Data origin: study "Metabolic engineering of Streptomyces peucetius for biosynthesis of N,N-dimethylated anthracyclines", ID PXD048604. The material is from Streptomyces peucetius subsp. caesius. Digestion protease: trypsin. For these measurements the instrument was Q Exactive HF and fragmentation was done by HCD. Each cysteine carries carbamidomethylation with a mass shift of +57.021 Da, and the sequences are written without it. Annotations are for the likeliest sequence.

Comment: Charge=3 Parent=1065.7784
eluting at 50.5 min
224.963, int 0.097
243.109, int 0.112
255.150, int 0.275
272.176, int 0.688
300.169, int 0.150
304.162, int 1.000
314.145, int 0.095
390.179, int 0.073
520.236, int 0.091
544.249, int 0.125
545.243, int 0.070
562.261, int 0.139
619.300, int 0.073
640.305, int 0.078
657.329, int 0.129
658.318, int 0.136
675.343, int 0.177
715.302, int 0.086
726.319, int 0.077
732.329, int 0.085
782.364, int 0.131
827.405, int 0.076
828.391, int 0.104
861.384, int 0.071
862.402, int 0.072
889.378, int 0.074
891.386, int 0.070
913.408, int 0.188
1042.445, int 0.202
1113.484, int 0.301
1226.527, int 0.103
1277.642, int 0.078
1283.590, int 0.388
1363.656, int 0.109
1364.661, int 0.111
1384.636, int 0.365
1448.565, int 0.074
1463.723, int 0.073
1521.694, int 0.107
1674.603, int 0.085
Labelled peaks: 304.162 [y2 +ER], 520.236 [y4 +TD], 619.300 [y5 +V], 782.364 [y6 +Y], 913.408 [y7 +M], 1042.445 [y8 +E], 1113.484 [y9 +A], 1283.590 [y11 +GL], 1384.636 [y12 +T], 1521.694 [y13 +H], 891.386 [y15++ +EM], 1448.565 [y24++], 300.169 [b2 +WI], 726.319 [b6], 889.378 [b7 +Y], 1674.603 [b13], 272.176 [a2], 861.384 [a7]
Peptide call: WISSN(deam)HYDCSYEMHTGLAEMYVTDER
How sure: 90%
Molecular formula: C137H195N35O48S3 | Monoisotopic mass: 3194.3056 Da | Precursor error: +2.4 ppm | Backbone bonds with an ion: 14 of 25 | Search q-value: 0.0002 | Precursor neutral mass: 3194.313 Da | Residues the ladder does not order: W1-I2, S3-H6, D8-Y11, E12-M13, G16-L17, T23-D24, E25-R26